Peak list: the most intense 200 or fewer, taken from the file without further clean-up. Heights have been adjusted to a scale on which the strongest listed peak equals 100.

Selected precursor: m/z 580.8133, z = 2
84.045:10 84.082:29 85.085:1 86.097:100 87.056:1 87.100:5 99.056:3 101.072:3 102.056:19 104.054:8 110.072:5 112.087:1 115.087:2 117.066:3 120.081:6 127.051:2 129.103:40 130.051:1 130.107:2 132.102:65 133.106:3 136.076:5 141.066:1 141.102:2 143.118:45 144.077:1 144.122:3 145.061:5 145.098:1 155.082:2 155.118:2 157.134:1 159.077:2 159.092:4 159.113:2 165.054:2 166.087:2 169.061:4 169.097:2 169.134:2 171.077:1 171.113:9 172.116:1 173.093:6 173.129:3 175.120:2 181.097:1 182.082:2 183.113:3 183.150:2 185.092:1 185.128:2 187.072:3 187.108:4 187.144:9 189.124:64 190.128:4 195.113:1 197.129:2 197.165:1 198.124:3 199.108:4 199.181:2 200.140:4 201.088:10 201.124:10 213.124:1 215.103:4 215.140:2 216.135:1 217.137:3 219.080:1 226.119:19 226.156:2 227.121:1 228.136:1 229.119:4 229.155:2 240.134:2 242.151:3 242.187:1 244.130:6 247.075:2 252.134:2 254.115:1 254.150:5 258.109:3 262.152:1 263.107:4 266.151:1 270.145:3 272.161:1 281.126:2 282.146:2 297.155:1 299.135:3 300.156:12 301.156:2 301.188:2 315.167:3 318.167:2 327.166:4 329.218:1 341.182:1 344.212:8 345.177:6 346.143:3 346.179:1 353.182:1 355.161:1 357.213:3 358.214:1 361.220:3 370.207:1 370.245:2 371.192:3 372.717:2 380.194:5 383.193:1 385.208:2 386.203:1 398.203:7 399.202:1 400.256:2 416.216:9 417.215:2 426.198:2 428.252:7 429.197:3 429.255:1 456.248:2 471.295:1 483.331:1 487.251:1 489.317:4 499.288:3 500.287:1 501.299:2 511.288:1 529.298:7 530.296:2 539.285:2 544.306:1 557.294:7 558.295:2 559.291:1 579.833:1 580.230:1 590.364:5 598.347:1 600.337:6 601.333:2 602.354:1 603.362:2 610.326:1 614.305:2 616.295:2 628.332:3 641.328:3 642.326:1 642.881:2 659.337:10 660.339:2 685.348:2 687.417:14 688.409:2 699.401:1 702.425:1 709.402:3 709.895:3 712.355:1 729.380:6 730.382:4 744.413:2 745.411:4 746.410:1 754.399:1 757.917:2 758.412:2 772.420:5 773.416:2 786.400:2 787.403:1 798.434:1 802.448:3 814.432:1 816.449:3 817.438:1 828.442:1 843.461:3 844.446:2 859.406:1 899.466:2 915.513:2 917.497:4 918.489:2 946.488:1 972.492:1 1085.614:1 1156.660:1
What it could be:
#1 GSVTAKDIAEGL (confidence 99%)
Modifications: none | Calculated monoisotopic mass: 1159.6085 Da | Mass error: +3.1 ppm | Matched intensity: 58% | Source protein: Large ribosomal subunit protein bL9 (rplI, A0A0K2G6G8) | Protein's organism: Nitrospira moscoviensis | Observed mass: 1159.612 Da | Order not fixed by the main ion series: G1-S2
Fragment ions: 86.097 (L/I immonium); 132.102 (y1); 189.124 (y2); 84.082 (K-NH3 immonium); 102.056 (E immonium); 226.119 (b3-H2O); 300.156 (y3-H2O); 201.124 (int VT); 201.088 (int AE); 84.045 (E-H2O immonium); 659.337 (b7); 171.113 (y2-H2O); 416.216 (b5); 398.203 (b5-H2O); 428.252 (int AKDI); 244.130 (b3); 173.093 (int TA); 345.177 (b4); 145.061 (b2); 254.150 (int VTA-H2O); 772.420 (b8); 87.100 (L/I immonium 13C); 200.140 (int AK); 327.166 (b4-H2O); 917.497 (y9); 169.061 (int EG-H2O); 187.108 (int SV); 229.119 (int DI); 190.128 (y2 13C); 745.411 (y7); 315.167 (int AKD); 843.461 (b9); 133.106 (y1 13C); 371.192 (y4-H2O); 117.066 (a2); 816.449 (y8); 173.129 (int VT-CO); 429.197 (int DIAE); 641.328 (b7-H2O); 357.213 (int KDI); 187.072 (int EG); 258.109 (int AEG); 183.113 (int VT-H2O); 318.167 (y3); 159.113 (int SV-CO); 301.188 (int TAK); 127.051 (b2-H2O); 185.128 (int IA); 660.339 (b7 13C); 400.256 (int VTAK); 417.215 (b5 13C); 155.082 (int TA-H2O); 169.097 (int SV-H2O); 159.077 (int EG-CO); 216.135 (a3); 157.134 (int IA-CO); 544.306 (b6); 346.179 (b4 13C); 272.161 (int VTA); 358.214 (int KDI 13C); 642.326 (b7-H2O 13C); 746.410 (y7 13C); 145.098 (int TA-CO); 227.121 (b3-H2O 13C); 172.116 (y2-H2O 13C); 429.255 (int AKDI 13C); 798.434 (y8-H2O); 85.085 (K-NH3 immonium 13C)

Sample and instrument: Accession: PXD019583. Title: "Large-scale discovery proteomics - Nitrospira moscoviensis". The analysed material came from Nitrospira moscoviensis. The sample: strain: M-1; genome: NZ_CP011801.1; material: cells; medium: NOB mineral salts medium with nitrite; setting: membrane bioreactor, steady state; extract: membrane protein fraction (DDM solubilised). Protease: chymotrypsin. Spectra were acquired on Q Exactive.